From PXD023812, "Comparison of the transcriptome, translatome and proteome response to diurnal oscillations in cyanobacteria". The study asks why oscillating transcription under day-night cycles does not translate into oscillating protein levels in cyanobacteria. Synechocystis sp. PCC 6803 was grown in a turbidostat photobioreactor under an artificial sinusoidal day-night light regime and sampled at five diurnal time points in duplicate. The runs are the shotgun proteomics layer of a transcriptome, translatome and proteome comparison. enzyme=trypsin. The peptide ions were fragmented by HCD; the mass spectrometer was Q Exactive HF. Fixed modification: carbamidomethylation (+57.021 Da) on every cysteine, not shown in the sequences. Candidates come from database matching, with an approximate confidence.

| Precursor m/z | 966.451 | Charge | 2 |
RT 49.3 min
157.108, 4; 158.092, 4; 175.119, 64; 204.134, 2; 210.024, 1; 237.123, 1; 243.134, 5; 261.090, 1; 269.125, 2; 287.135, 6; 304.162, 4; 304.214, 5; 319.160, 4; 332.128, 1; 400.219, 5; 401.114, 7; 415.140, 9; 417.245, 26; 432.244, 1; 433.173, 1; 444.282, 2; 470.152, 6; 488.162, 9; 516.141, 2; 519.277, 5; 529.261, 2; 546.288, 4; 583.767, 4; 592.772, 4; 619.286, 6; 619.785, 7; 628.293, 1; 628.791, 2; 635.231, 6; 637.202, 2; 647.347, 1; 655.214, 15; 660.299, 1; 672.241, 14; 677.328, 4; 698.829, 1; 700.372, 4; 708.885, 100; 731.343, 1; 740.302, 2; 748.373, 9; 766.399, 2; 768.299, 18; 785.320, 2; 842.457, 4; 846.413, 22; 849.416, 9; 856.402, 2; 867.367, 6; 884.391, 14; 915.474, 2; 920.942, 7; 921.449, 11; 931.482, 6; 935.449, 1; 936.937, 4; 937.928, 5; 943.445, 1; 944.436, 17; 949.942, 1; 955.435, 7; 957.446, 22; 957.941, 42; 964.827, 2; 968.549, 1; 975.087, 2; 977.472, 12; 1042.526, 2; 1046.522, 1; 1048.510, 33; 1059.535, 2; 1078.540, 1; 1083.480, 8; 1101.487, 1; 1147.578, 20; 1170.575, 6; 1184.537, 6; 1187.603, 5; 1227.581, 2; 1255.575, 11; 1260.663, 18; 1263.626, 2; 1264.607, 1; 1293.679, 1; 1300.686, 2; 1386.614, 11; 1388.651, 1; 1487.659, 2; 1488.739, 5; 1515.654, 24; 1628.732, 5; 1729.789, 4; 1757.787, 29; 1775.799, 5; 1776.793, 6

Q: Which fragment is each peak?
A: y1-H2O = 157.108 | y1-NH3 = 158.092 | y1 = 175.119 | int. EL = 243.134 | int. ME = 261.090 | y2-NH3 = 287.135 | y2 = 304.162 | int. AME = 332.128 | y3-NH3 = 400.219 | b3 = 401.114 | y3 = 417.245 | int. TAME = 433.173 | b4 = 516.141 | y4-NH3 = 529.261 | y4 = 546.288 | b10-H2O^2+ = 583.767 | b10^2+ = 592.772 | b11-H2O^2+ = 619.286 | b11-H2O^2+ M+1 = 619.785 | b11^2+ = 628.293 | b5-NH3 = 655.214 | y5-NH3 = 660.299 | b5 = 672.241 | y5 = 677.328 | y12-NH3^2+ = 700.372 | y12^2+ = 708.885 | y6-NH3 = 731.343 | y6 = 748.373 | y13^2+ = 766.399 | b6-NH3 = 768.299 | b6 = 785.320 | y14^2+ = 846.413 | y7 = 849.416 | a7 = 856.402 | b7-NH3 = 867.367 | b7 = 884.391 | b8 = 955.435 | parent-H2O^2+ = 957.446 | parent-NH3^2+ = 957.941 | y8 = 977.472 | y9 = 1048.510 | b9 = 1083.480 | y10 = 1147.578 | b10 = 1184.537 | a11 = 1227.581 | b11 = 1255.575 | y11 = 1260.663 | b12 = 1386.614 | a13 = 1487.659 | b13 = 1515.654 | b14 = 1628.732 | a15 = 1729.789 | b15 = 1757.787

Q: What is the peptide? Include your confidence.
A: [-17.0265]-QECDRLVAQTAMELER
Confidence: very strong
Competing matches: none